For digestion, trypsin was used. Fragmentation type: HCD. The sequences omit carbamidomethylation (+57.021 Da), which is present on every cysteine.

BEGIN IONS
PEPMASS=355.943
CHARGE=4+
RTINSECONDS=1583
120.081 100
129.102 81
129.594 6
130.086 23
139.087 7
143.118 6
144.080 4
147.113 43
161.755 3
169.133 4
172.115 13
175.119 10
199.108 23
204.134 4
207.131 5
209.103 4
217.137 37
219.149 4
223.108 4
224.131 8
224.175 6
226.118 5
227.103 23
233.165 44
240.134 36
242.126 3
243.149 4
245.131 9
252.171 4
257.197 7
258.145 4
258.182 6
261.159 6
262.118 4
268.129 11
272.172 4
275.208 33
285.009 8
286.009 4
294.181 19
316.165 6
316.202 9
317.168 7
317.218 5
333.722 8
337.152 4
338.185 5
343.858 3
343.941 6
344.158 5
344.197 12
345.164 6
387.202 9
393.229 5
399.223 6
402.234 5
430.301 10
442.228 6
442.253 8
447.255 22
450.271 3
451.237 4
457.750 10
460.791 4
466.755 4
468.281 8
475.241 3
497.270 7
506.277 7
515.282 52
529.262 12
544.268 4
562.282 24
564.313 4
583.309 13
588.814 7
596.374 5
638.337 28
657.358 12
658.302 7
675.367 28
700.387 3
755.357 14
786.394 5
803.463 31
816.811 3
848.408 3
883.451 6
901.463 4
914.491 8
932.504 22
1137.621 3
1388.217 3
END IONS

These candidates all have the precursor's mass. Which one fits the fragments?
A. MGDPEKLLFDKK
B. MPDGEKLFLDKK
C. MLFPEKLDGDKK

C, MLFPEKLDGDKK.

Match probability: 99%
Assigned peaks: F immonium 120.08; y1-18 129.10; y9^2 515.28; int LF-28 233.17; y1 147.11; a2 217.14; y2 275.21; y7 803.46; y6 675.37; y5 562.28; y1-17 130.09; int PE-28 199.11; int PE 227.10; y8 932.50; y4 447.26; int PEKLD 583.31; y6-18 657.36; y8-18^2 457.75; b2 245.13; int PEKL 468.28; y8-18 914.49; y4^2 224.13; y2-18 257.20; y9-18^2 506.28; y10^2 588.81; y2-17 258.18; int LF 261.16; y2-17^2 129.59; y7^2 402.23; y7-18^2 393.23; y6^2 338.19; y8^2 466.76; y5-18 544.27; y9^4 258.15; y9^3 343.86